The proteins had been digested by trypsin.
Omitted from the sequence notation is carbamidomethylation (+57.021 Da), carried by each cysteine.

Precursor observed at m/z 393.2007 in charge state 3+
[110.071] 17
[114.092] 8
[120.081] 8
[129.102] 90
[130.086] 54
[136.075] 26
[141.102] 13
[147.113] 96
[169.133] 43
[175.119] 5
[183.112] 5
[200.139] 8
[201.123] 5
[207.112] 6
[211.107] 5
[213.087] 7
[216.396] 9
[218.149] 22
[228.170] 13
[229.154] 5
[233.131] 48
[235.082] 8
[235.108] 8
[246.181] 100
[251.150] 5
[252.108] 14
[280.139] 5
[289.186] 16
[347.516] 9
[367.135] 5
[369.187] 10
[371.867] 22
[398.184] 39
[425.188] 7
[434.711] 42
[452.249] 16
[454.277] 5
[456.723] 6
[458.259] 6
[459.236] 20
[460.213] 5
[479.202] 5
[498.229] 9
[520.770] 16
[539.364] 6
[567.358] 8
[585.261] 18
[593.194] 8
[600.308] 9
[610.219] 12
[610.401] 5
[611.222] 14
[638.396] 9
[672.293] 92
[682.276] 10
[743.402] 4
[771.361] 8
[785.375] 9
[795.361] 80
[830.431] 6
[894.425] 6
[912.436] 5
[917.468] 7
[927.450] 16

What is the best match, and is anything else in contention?
M[Oxidation]ISSERPDVK (99%)

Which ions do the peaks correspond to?
y1-H2O = 129.10 | y1-NH3 = 130.09 | y1 = 147.11 | y2-H2O = 228.17 | y2-NH3 = 229.15 | a2 = 233.13 | y2 = 246.18 | internal RPD = 369.19 | prec-CH4SO^3+ = 371.87 | y4 = 458.26 | y8^2+ = 459.24 | internal SSER = 460.21 | internal ERPD = 498.23 | y6 = 743.40 | y7 = 830.43 | y8 = 917.47

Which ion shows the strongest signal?
The peak at m/z 246.181 is assigned to y2, which represents the last 2 residues (VK), charge 1+.